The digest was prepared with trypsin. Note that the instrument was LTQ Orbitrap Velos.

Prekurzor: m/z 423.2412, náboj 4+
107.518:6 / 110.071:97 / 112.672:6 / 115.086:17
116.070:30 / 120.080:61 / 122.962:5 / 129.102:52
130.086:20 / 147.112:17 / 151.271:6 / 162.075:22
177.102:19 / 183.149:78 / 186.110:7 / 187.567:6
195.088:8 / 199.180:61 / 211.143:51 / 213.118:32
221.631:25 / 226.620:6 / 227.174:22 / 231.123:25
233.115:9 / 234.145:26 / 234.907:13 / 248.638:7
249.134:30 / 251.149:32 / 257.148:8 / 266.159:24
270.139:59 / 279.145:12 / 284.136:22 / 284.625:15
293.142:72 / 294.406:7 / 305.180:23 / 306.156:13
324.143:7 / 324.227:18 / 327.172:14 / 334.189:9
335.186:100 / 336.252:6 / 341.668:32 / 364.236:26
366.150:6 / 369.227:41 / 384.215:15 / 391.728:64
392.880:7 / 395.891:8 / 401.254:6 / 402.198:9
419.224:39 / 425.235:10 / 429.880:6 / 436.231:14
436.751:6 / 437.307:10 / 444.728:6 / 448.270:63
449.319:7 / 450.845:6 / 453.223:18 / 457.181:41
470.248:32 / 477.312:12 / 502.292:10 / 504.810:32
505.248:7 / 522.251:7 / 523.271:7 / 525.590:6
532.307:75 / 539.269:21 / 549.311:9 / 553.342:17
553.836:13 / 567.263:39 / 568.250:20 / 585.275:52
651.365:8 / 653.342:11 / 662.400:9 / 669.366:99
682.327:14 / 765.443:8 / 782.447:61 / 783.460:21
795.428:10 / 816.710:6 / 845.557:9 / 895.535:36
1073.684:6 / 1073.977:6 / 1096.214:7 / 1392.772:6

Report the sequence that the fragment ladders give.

For the precursor at m/z 423.2412 in charge state 4+, the neutral mass is 1688.936 Da.

Here is the y series, read from the C-terminus and starting from water plus a proton (19.018):
y1 147.112: +128.094 = K
y2 234.145: +87.033 = S
y3 305.180: +71.035 = A
y4 419.224: +114.044 = N
y5 532.307: +113.083 = L/I
y6 669.366: +137.059 = H
y7 782.447: +113.081 = L/I
y8 895.535: +113.088 = L/I
MH+ minus the last y ion: 794.41 = unidentified residues

Stepping through the b ions from the N-terminus, beginning from a proton (1.007):
b2 266.159: +265.152 = a gap, perhaps H + K
b4 470.248: +204.089 = a gap, perhaps F + G
b5 585.275: +115.027 = D
b6 682.327: +97.052 = P

Between the cleavages of b 682.327 and y 895.535, by the precursor mass: 113.09 = L/I

Reading, N- to C-terminus: <265.152><204.089>DPLLLHLNASK (unresolved stretches are given as masses). L stands for leucine or isoleucine, which have the same mass.

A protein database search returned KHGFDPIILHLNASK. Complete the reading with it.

265.152 = KH (calculated 265.154)
204.089 = GF (calculated 204.090)
Total: 1688.936 Da calculated, 1688.936 Da from the precursor.

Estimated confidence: 0.99
Explained peaks: {"y1 +K": 147.112, "y2 +S": 234.145, "y3 +A": 305.180, "y4 +N": 419.224, "y5 +L": 532.307, "y6 +H": 669.366, "y6++": 335.186, "y7 +L": 782.447, "y7++": 391.728, "y8 +I": 895.535, "y8++": 448.270, "y9++ +I": 504.810, "y10++ +P": 553.342, "y10+++": 369.227, "b2 +KH": 266.159, "b4 +GF": 470.248, "b5 +D": 585.275, "b5++": 293.142, "b6 +P": 682.327, "b6++": 341.668, "y1-H2O": 129.102, "y1-NH3": 130.086, "y4-NH3": 402.198, "b2-NH3": 249.134, "b3-NH3": 306.156, "b4-NH3": 453.223, "b4-H2O++": 226.620, "b5-H2O": 567.263, "b5-NH3": 568.250, "b5-H2O++": 284.136, "b5-NH3++": 284.625, "b9-H2O++": 502.292, "internal PI-CO": 183.149, "internal HG": 195.088, "internal II-CO": 199.180, "internal PI": 211.143, "internal II": 227.174, "internal LH": 251.149, "internal PII": 324.227, "internal ILH": 364.236, "internal HLNA": 436.231, "internal PIIL": 437.307, "internal HGFD": 457.181, "immonium H": 110.071, "immonium F": 120.080}